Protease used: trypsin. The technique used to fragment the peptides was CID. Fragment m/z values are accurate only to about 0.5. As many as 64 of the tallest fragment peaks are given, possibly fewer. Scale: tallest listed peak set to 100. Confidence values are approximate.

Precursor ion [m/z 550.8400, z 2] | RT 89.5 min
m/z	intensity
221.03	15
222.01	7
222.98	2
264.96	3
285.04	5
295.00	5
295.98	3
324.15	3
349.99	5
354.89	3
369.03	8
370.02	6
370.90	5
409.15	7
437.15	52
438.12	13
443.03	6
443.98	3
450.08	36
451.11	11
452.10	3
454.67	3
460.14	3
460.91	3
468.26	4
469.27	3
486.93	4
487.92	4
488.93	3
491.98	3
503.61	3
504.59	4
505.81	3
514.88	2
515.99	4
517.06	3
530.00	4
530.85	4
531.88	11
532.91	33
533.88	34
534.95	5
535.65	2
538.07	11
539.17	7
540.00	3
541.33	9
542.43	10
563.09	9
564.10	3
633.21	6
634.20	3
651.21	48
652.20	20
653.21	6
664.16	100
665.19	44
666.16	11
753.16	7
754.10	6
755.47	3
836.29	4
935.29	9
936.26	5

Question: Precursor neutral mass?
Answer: 1099.665 Da, which is the difference m/z − 1.00728 multiplied by 2.

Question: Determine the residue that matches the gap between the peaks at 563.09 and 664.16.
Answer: That is a gap of 101.07, so it matches threonine (T) (residue mass 101.05).

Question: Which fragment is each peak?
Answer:
664.16  y6
437.15  b4
651.21  b6
665.19  y6+i
450.08  y4
652.20  b6+i
438.12  b4+i
538.07  b5
451.11  y4+i
935.29  b9
563.09  y5
409.15  a4
633.21  b6-18
936.26  b9+i
836.29  b8
324.15  b3
564.10  y5+i
264.96  y2

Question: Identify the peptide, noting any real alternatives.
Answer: LLPITLGQVF (high, 95%)

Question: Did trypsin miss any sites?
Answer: No.

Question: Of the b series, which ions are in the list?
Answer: b3, b4, b5, b6, b8 and b9.

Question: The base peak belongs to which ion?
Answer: m/z 664.16 corresponds to y6, i.e. the last 6 residues (TLGQVF), charge 1+.

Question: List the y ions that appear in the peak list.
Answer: y2, y4, y5 and y6.